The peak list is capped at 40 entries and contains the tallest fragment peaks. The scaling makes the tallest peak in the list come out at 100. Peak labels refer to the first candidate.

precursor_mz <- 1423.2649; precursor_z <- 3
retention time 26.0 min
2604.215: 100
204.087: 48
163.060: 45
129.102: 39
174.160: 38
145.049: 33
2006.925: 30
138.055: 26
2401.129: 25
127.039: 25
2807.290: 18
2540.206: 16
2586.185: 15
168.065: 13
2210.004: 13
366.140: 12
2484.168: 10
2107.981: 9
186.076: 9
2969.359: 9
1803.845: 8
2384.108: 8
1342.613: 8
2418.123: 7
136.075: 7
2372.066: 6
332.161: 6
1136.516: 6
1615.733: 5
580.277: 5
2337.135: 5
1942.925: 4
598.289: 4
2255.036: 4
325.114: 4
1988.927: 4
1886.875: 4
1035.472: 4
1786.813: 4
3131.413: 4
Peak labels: none
Putative peptide: none found
Measured neutral mass: 4266.773 Da

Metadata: Enzyme: trypsin.